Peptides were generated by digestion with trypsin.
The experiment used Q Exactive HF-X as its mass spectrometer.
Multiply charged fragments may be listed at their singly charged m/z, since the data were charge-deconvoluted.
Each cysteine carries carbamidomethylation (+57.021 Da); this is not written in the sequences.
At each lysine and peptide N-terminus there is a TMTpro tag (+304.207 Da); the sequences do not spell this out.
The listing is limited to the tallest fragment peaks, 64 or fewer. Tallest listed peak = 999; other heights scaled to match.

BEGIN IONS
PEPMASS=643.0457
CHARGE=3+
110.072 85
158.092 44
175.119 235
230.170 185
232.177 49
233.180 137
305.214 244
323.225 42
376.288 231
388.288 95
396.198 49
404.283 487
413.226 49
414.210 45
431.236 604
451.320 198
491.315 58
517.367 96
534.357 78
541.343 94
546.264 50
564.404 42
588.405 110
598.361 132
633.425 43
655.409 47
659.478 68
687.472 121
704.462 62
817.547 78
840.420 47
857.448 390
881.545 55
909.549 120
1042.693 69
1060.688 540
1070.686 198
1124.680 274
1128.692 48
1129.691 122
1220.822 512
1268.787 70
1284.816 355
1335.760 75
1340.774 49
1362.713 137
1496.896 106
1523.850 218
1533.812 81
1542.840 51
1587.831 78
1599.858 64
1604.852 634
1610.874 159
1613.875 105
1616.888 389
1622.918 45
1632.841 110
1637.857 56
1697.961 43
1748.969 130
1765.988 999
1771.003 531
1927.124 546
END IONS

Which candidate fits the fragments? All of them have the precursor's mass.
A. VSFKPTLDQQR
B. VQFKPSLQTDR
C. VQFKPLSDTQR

A, sequence VSFKPTLDQQR. Matched b and y ions by option: 10 for A, 3 for B and 3 for C.

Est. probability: 99%
Matched peaks: y(3)+ (431.24), precursor+ (1927.12), b(1)+ (404.28), y(7)+ (857.45), whole tag (305.21), y(1)+ (175.12), a(1)+ (376.29), y(10)+ (1523.85), b(4)+ (1070.69), b(8)+ (1496.90), b(6)+ (1268.79), a(4)+ (1042.69), b(2)+ (491.32), y(4)+ (546.26), y(3)-H2O+ (413.23), y(7)-NH3+ (840.42), y(3)-NH3+ (414.21), y(1)-NH3+ (158.09)